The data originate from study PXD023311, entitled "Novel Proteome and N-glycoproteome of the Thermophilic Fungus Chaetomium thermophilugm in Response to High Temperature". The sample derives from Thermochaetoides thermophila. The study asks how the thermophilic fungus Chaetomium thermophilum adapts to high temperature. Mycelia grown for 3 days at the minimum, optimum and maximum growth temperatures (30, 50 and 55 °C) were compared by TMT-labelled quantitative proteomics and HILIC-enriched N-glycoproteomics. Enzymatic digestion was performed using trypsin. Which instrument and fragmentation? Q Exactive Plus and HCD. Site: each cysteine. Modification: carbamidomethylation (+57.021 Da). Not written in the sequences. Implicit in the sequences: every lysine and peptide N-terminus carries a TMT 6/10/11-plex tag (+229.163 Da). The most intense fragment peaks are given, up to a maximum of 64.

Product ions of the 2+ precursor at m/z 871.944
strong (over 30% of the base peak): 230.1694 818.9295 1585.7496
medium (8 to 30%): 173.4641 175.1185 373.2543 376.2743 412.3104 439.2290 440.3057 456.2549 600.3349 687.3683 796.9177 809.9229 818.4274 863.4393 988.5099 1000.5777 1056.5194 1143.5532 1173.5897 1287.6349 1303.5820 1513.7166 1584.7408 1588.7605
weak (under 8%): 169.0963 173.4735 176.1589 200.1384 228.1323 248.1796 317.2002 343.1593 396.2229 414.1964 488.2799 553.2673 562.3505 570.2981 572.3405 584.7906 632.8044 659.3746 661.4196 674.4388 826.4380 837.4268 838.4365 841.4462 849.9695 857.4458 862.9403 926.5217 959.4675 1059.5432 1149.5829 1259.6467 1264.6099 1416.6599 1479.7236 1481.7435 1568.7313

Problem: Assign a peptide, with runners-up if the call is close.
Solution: PICSPGFANNPPSR (almost certain)

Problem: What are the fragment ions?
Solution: y1 = 175.1185 | y4 = 456.2549 | y5 = 570.2981 | y9 = 959.4675 | y10 = 1056.5194 | y11 = 1143.5532 | y12 = 1303.5820 | y13 = 1416.6599 | b2 = 440.3057 | b3 = 600.3349 | b4 = 687.3683 | b6 = 841.4462 | b7 = 988.5099 | b8 = 1059.5432 | b9 = 1173.5897 | b10 = 1287.6349 | b12 = 1481.7435 | y4-17 = 439.2290 | y5-17 = 553.2673 | a2 = 412.3104 | a3 = 572.3405 | a4 = 659.3746 | p-18^2 = 862.9403 | tag ion = 230.1694

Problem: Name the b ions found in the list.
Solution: b2, b3, b4, b6, b7, b8, b9, b10 and b12.

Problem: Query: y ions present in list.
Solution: y1, y4, y5, y9, y10, y11, y12 and y13.

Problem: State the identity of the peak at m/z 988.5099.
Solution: The signal at m/z 988.5099 is annotated b7: the first 7 residues (PICSPGF), charge 1+.